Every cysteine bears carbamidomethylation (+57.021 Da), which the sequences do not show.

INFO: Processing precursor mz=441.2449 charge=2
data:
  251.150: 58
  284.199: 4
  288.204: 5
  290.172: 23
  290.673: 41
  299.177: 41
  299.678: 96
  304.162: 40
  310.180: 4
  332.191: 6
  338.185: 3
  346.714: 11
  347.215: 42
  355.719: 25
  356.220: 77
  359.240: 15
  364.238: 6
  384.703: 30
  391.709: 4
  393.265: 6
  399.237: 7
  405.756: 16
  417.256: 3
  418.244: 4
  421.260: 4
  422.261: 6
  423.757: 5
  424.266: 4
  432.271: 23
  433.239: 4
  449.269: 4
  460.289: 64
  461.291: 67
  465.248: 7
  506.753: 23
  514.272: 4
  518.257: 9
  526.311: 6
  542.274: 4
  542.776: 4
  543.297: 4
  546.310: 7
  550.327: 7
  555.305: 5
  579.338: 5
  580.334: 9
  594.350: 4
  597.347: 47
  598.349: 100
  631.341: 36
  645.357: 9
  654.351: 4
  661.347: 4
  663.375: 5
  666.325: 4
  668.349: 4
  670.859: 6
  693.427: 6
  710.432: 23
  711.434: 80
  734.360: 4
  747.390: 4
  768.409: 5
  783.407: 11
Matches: {"IHLVDER": "90%"}
Modified residues: none; Formula: C38H64N12O12; Calculated monoisotopic mass: 880.4767 Da; Precursor error: -1.6 ppm; Explained intensity: 15%; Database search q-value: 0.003; Protein match: Sec translocon accessory complex subunit YajC (yajC, Q1D3B5); Position in protein: 68-74; Species: Myxococcus xanthus
Fragment assignments: y(2) at 304.162 | y(4) at 518.257 | y(5) at 631.341 | y(6)^2 at 384.703 | b(2) at 251.150 | b(3) at 364.238
Likely also present: AVLHTALR/2 at m/z 440.77, with b(3) at 284.199 | y(2) at 288.204 | y(3) at 359.240 | y(4) at 460.289 | y(5) at 597.347 | y(6) at 710.432

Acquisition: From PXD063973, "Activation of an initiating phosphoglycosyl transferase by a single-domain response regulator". Sample source (organism): Myxococcus xanthus DK 1622. Sample conditions: strain: DK1622 background; material: cells. Proteins were cut into peptides with trypsin. Fragmentation: HCD; instrument: Orbitrap Exploris 480.